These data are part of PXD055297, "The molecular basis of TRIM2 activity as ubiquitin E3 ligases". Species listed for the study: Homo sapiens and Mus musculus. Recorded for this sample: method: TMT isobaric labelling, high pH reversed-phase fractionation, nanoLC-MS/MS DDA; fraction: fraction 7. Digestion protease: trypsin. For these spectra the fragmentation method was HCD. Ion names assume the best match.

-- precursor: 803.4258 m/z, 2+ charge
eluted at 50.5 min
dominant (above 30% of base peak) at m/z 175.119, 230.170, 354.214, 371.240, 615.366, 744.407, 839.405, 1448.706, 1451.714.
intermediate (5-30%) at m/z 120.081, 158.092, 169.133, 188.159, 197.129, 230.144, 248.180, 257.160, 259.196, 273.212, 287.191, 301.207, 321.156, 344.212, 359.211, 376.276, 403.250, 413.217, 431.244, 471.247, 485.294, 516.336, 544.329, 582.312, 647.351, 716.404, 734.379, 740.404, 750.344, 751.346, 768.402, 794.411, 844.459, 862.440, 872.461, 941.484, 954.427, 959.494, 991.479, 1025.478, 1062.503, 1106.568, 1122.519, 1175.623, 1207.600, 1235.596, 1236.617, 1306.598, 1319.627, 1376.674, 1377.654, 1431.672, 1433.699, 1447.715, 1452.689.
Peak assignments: 175.119 is y1 | 371.240 is y3 | 647.351 is y5 | 734.379 is y6 | 862.440 is y7 | 991.479 is y8 | 287.191 is b1 | 344.212 is b2 | 431.244 is b3 | 544.329 is b4 | 615.366 is b5 | 744.407 is b6 | 872.461 is b7 | 959.494 is b8 | 1106.568 is b9 | 1235.596 is b10 | 158.092 is y1-NH3 | 257.160 is y2-NH3 | 354.214 is y3-NH3 | 941.484 is b8-H2O | 259.196 is a1 | 403.250 is a3 | 516.336 is a4 | 794.411 is precursor-H2O(2+) | 169.133 is int(PV-CO) | 197.129 is int(PV) | 120.081 is F immonium | 230.170 is whole tag
Putative IDs:
1) (+229.16)-GGSLAEQSFEPVR - near certain
Modifications: a TMT 6/10/11-plex tag on the N-terminus | Formula: C67[13C]4H113N18[15N]O23 | Error: +0.6 ppm | Share of listed intensity explained: 54% | Backbone bonds with an ion: 11 of 12 | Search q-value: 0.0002 | Protein match: Ankyrin repeat domain-containing protein 13C (Ankrd13c, Q3UX43)